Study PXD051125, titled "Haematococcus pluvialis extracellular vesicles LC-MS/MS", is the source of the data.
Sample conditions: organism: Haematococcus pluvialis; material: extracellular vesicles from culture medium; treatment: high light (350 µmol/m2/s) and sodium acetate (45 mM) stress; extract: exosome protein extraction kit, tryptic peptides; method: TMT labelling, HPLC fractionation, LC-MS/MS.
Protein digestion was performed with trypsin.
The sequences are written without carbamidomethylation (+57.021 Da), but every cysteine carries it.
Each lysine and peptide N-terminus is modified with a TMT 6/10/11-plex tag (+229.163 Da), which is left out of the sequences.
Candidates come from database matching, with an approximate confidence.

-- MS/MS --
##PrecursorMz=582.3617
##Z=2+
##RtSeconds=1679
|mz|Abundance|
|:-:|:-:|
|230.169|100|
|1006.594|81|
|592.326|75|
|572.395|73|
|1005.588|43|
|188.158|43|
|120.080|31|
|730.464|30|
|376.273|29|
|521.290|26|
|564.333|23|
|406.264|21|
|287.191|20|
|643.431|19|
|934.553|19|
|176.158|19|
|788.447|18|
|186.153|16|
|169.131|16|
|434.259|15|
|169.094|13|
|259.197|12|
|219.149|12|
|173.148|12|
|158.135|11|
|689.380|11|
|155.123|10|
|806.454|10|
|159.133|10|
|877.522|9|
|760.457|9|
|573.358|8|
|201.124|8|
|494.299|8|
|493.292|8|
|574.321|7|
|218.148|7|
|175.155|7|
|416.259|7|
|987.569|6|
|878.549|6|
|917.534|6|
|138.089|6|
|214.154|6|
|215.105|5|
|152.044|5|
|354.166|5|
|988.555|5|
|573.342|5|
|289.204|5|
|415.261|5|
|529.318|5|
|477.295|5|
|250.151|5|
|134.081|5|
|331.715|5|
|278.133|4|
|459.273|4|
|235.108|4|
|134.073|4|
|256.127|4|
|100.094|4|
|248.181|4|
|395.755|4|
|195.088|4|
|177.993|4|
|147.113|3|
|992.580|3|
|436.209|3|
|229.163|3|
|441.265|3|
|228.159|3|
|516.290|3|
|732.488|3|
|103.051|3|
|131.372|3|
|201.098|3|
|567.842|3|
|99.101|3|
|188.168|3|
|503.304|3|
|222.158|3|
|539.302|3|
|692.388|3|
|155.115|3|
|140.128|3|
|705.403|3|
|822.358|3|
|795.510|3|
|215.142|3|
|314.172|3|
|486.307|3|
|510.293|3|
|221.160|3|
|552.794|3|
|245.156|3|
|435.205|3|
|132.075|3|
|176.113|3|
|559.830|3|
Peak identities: {"120.080": "imm F", "230.169": "whole tag", "256.127": "int SAP", "259.197": "a1", "287.191": "b1", "376.273": "y1", "406.264": "a2", "434.259": "b2", "493.292": "a3", "521.290": "b3", "564.333": "a4", "572.395": "y3", "573.358": "precursor-H2O^2", "574.321": "b4-H2O", "592.326": "b4", "643.431": "y4", "689.380": "b5", "730.464": "y5", "760.457": "a6", "788.447": "b6"}
Possible identities:
- GFSAPVK - fairly high
Modifications: only the fixed ones | Formula: C49[13C]8H92N10[15N]2O13 | Monoisotopic mass: 1162.7116 Da | Matched intensity: 48% | Backbone bonds with an ion: 6 of 6 | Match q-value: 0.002 | From protein: Uncharacterized protein (HaLaN_10648, A0A699YWF1) | Order not shown by the fragments: none